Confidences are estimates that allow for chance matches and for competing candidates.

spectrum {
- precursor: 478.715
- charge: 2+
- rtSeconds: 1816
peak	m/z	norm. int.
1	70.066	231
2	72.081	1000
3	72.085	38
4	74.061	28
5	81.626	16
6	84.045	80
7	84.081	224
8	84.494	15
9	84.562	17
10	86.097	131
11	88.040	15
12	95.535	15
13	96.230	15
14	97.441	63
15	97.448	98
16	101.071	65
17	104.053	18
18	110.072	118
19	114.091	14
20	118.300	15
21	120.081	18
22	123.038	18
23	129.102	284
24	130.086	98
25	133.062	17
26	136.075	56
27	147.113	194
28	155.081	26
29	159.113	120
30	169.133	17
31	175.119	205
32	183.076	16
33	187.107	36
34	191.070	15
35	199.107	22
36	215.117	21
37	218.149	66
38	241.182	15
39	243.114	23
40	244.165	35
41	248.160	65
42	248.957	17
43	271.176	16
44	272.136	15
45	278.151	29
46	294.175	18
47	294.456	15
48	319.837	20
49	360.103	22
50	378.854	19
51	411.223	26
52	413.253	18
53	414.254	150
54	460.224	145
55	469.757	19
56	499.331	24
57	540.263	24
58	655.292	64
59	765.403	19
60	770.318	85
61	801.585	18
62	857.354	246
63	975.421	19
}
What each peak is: [(147.113, "y1 +K"), (248.160, "y2 +T"), (411.223, "y3 +Y"), (540.263, "y4 +E"), (655.292, "y5 +D"), (770.318, "y6 +D"), (857.354, "y7 +S"), (187.107, "b2 +VS"), (129.102, "y1-H2O"), (130.086, "y1-NH3"), (159.113, "a2"), (360.103, "int DDE"), (72.081, "imm(V)"), (74.061, "imm(T)"), (84.045, "imm(E-H2O)"), (84.081, "imm(K-NH3)"), (88.040, "imm(D)"), (136.075, "imm(Y)")]
ID: VSDDEYTK - 0.99
Chemical formula: C40H61N9O18 | Backbone bonds with an ion: 7 of 7 | Residues the ladder does not order: none

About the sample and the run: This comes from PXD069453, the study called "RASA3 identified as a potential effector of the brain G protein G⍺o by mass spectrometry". Origin (species): Mus musculus. enzyme=trypsin. Data were collected with HCD fragmentation on Q Exactive Plus.